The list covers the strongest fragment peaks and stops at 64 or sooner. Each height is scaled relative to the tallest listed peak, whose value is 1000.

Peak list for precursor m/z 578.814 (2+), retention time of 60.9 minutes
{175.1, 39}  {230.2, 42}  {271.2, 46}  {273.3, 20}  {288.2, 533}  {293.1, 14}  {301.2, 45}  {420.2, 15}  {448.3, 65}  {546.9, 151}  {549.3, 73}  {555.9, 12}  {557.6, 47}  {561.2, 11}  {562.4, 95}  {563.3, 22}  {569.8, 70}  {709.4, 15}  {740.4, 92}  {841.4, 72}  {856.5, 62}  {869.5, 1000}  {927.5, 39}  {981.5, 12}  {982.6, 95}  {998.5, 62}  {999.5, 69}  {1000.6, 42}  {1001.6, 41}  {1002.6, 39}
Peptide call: (+229.16)-AFEYEIR [0.98]
Elemental formula: C51[13C]4H82N11[15N]O15
Monoisotopic mass: 1155.6127 Da
Intensity explained: 79%
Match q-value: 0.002
Source protein: Mitotic checkpoint serine/threonine-protein kinase BUB1 beta (BUB1B, O60566)
Residues: 61-67
Measured neutral mass: 1155.613 Da
Identified fragments: y1 at 175.1, y2 at 288.2, y5 at 709.4, y6 at 856.5, b1 at 301.2, b2 at 448.3, b4 at 740.4, b5 at 869.5, b6 at 982.6, y2-NH3 at 271.2, y4-H2O at 562.4, a1 at 273.3, a2 at 420.2, a3 at 549.3, a5 at 841.4, parent-H2O^2 at 569.8

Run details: Organism: Homo sapiens. Conditions of this sample: run type: fraction series; strain: Jurkat; material: cells; health: T-cell acute lymphoblastic leukemia cell line; time: 4 hours; tmt channels: vehicle (DMSO) x3, ALV1 1 µM, ALV2 1 µM; fraction: 9. Digested with trypsin. Data were collected with CID fragmentation on Orbitrap Fusion Lumos. Low-resolution MS/MS; allow 0.5 m/z on fragment masses.